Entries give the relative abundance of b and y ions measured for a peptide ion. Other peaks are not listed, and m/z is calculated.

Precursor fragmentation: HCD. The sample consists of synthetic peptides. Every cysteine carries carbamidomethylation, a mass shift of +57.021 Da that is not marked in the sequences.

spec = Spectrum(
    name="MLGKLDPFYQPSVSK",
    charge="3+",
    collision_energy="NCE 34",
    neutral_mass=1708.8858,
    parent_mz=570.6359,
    data={517.298: (100, "y5"), 658.359: (24, "b6"), 902.480: (24, "b8"), 808.420: (24, "y7"), 234.145: (23, "y2"), 1052.541: (17, "y9"), 245.132: (17, "b2"), 755.412: (13, "b7"), 420.245: (10, "y4"), 333.213: (9, "y3"), 147.113: (8, "y1"), 645.357: (7, "y6"), 259.153: (7, "y5^2"), 1065.544: (6, "b9"), 543.332: (5, "b5"), 1167.568: (5, "y10"), 955.488: (4, "y8"), 733.388: (4, "y13^2"), 430.248: (3, "b4"), 378.210: (3, "b7^2"), 451.744: (2, "b8^2"), 526.774: (2, "y9^2"), 1280.652: (2, "y11"), 302.153: (2, "b3"), 533.276: (1, "b9^2"), 789.930: (1, "y14^2"), 704.877: (1, "y12^2"), 329.683: (1, "b6^2"), 323.182: (1, "y6^2"), 1193.602: (1, "b10")}
)

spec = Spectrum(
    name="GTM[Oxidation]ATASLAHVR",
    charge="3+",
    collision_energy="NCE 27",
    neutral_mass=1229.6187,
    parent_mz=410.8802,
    data={482.283: (100, "y4"), 411.246: (82, "y3"), 682.399: (74, "y6"), 753.437: (67, "y7"), 463.264: (49, "y9^2"), 427.746: (41, "y8^2"), 377.222: (40, "y7^2"), 341.703: (37, "y6^2"), 854.484: (34, "y8"), 595.367: (34, "y5"), 159.076: (33, "b2"), 274.187: (25, "y2"), 206.127: (22, "y3^2"), 241.645: (21, "y4^2"), 536.782: (19, "y10^2"), 175.119: (19, "y1"), 298.187: (16, "y5^2"), 306.112: (10, "b3"), 925.521: (8, "y9"), 377.149: (3, "b4"), 478.197: (2, "b5")}
)

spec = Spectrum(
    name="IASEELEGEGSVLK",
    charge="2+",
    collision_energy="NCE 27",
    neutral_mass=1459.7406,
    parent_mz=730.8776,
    data={1276.627: (100, "y12"), 818.425: (93, "y8"), 689.383: (90, "y7"), 185.128: (79, "b2"), 931.509: (77, "y9"), 1060.552: (59, "y10"), 147.113: (34, "y1"), 530.246: (31, "b5"), 1189.595: (26, "y11"), 1347.664: (26, "y13"), 503.319: (25, "y5"), 260.197: (19, "y2"), 638.817: (13, "y12^2"), 401.203: (13, "b4"), 632.361: (13, "y6"), 643.330: (9, "b6"), 772.372: (8, "b7"), 359.265: (6, "y3")}
)

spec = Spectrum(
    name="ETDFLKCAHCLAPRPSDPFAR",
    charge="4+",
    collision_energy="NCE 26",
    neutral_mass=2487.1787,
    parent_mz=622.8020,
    data={490.277: (100, "y4"), 753.370: (73, "y19^3"), 693.851: (61, "y12^2"), 628.635: (58, "b16^3"), 628.310: (57, "y16^3"), 613.836: (46, "y11^2"), 666.005: (44, "y17^3"), 666.977: (39, "b17^3"), 715.028: (34, "y18^3"), 585.612: (21, "y15^3"), 557.294: (17, "y10^2"), 521.775: (14, "y9^2"), 631.768: (14, "b10^2"), 787.053: (13, "y20^3"), 877.914: (13, "y15^2"), 508.589: (12, "y13^3"), 551.753: (12, "b9^2"), 231.098: (12, "b2"), 175.119: (10, "y1"), 762.380: (9, "y13^2"), 797.899: (8, "y14^2"), 346.124: (7, "b3"), 942.448: (6, "b16^2"), 567.273: (6, "b14^3"), 789.389: (5, "y7"), 748.351: (5, "b19^3"), 493.193: (4, "b4"), 941.962: (4, "y16^2"), 772.355: (4, "b13^2"), 532.268: (4, "y14^3"), 606.277: (3, "b5"), 699.328: (3, "b18^3"), 473.249: (2, "y8^2"), 723.829: (2, "b12^2"), 395.198: (2, "y7^2"), 462.903: (2, "y12^3"), 1102.499: (2, "b9"), 688.310: (2, "b11^2"), 734.372: (1, "b6"), 393.224: (1, "y3")}
)

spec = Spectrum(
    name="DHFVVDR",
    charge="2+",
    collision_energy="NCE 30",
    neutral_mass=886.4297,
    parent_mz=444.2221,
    data={635.351: (100, "y5"), 253.093: (90, "b2"), 488.283: (47, "y4"), 386.709: (29, "y6^2"), 400.162: (24, "b3"), 175.119: (23, "y1"), 389.214: (14, "y3"), 290.146: (4, "y2"), 499.230: (4, "b4"), 598.298: (2, "b5"), 713.325: (2, "b6")}
)

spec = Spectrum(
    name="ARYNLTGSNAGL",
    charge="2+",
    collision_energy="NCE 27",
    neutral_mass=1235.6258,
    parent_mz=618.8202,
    data={524.762: (100, "b10^2"), 618.336: (52, "b5"), 977.480: (45, "b9"), 189.123: (44, "y2"), 1048.517: (43, "b10"), 619.305: (42, "y7"), 719.383: (38, "b6"), 1105.538: (26, "b11"), 132.102: (22, "y1"), 863.437: (20, "b8"), 489.244: (20, "b9^2"), 260.160: (15, "y3"), 776.405: (15, "b7"), 553.273: (15, "b11^2"), 505.252: (9, "b4"), 518.257: (6, "y6"), 374.203: (5, "y4"), 228.146: (4, "b2"), 432.222: (3, "b8^2"), 732.389: (3, "y8"), 846.432: (3, "y9"), 391.209: (3, "b3"), 388.706: (2, "b7^2"), 461.235: (2, "y5"), 360.195: (2, "b6^2"), 1009.495: (1, "y10")}
)

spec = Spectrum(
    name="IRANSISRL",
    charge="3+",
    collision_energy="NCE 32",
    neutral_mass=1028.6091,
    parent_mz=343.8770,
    data={375.235: (100, "y3"), 542.305: (30, "b5"), 455.272: (20, "b4"), 488.319: (10, "y4"), 270.192: (7, "b2"), 341.230: (4, "b3"), 575.351: (3, "y5"), 458.770: (3, "y8^2"), 288.203: (3, "y2"), 228.140: (2, "b4^2"), 449.764: (1, "b8^2"), 132.102: (1, "y1"), 271.656: (1, "b5^2"), 760.431: (1, "y7")}
)